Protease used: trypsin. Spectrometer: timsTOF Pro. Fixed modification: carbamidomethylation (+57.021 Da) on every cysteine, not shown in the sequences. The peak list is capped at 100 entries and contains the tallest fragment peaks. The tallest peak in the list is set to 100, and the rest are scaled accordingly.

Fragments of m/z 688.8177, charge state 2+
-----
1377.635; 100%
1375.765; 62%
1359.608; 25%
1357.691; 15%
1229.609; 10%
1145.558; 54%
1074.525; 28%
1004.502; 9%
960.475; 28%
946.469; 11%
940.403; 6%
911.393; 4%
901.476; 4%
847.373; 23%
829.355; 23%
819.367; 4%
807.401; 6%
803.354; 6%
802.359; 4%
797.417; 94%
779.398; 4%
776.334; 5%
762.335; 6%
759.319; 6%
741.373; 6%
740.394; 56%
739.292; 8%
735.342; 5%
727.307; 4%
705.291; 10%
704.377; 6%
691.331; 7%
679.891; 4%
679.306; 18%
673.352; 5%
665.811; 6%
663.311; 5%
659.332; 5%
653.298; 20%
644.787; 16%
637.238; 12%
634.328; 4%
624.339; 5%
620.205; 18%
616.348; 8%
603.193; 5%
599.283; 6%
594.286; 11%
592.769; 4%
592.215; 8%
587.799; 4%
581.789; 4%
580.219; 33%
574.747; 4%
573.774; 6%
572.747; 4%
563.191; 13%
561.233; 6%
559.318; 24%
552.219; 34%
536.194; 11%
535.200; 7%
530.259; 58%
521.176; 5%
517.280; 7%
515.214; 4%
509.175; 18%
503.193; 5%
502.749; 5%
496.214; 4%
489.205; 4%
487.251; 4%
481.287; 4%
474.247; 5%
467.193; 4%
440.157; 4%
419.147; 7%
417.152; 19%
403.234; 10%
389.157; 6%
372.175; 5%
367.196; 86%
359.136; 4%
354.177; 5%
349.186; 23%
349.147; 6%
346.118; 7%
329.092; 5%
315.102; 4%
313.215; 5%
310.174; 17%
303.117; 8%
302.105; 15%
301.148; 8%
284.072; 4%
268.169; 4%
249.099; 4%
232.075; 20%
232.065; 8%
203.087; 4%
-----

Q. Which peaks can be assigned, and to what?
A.
310.174  y2 +KY
367.196  y3 +G
530.259  y4 +Y
740.394  y6 +PL
797.417  y7 +G
960.475  y8 +Y
1074.525  y9 +N
1145.558  y10 +A
653.298  y11^2 +C
232.075  b2 +AC
417.152  b4 +AN
580.219  b5 +Y
637.238  b6 +G
847.373  b8 +PL
349.186  y3-H2O
644.787  y11-NH3^2
563.191  b5-NH3
620.205  b6-NH3
829.355  b8-H2O
389.157  a4
552.219  a5
346.118  int CAN
349.147  int ANY
559.318  int PLYGK

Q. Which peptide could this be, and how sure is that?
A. ACANYGPLYGKY, probability 99%